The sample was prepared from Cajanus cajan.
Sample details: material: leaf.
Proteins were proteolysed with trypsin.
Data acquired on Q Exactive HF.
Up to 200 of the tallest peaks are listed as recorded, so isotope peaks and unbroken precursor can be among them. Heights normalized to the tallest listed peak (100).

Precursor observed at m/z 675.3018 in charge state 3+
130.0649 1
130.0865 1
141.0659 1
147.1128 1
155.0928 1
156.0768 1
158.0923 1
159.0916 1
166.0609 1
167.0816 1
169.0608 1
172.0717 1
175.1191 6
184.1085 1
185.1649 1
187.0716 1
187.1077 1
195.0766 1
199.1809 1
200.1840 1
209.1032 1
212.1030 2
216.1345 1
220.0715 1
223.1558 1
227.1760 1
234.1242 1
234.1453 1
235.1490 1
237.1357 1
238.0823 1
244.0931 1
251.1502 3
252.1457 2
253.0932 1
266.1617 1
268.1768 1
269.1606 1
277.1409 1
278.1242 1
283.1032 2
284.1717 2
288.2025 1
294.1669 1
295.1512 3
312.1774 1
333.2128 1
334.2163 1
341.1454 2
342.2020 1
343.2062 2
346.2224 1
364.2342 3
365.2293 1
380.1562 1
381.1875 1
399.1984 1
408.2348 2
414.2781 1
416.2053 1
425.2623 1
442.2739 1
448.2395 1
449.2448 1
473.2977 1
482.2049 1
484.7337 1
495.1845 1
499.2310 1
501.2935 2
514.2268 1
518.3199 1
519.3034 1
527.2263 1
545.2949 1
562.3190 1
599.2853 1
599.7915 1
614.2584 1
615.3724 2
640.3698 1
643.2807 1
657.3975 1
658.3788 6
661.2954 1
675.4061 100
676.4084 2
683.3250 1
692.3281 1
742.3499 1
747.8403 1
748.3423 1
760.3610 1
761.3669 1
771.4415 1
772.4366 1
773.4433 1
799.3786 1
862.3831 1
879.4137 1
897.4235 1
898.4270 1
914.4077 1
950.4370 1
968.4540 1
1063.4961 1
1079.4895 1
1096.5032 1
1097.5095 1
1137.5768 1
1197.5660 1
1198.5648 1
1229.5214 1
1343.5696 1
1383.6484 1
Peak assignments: 130.0865 [y1-NH3]; 147.1128 [y1]; 159.0916 [imm W]; 169.0608 [b2-H2O]; 187.0716 [b2]; 266.1617 [y2-H2O]; 283.1032 [b3-H2O]; 284.1717 [y2]; 341.1454 [internal PNE]; 380.1562 [b4-H2O]; 381.1875 [y3-H2O]; 399.1984 [y3]; 484.7337 [y8(2+)]; 495.1845 [b5-NH3]; 499.2310 [internal HVFD]; 514.2268 [y4]; 527.2263 [internal PNEW]; 599.2853 [y10(2+)]; 599.7915 [y10(2+) iso1]; 643.2807 [y5-H2O]; 661.2954 [y5]; 683.3250 [y11-H2O(2+)]; 692.3281 [y11(2+)]; 742.3499 [y6-H2O]; 747.8403 [y12-H2O(2+)]; 748.3423 [y12-NH3(2+)]; 760.3610 [y6]; 761.3669 [y6 iso1]; 862.3831 [y14(2+)]; 879.4137 [y7-H2O]; 897.4235 [y7]; 898.4270 [y7 iso1]; 950.4370 [y8-H2O]; 968.4540 [y8]; 1079.4895 [y9-NH3]; 1096.5032 [y9]; 1097.5095 [y9 iso1]; 1197.5660 [y10]; 1198.5648 [y10 iso1]; 1383.6484 [y11]
First choice: EGNPNEWTQAHVFDDHK
Estimated confidence: 0.99
Elemental formula: C88H122N26O30
Matched intensity: 12%
Backbone bonds with an ion: 13 of 16
Protein's organism: Cajanus cajan
Measured neutral mass: 2022.884 Da
Order taken from the database: E1-G2, P4-E6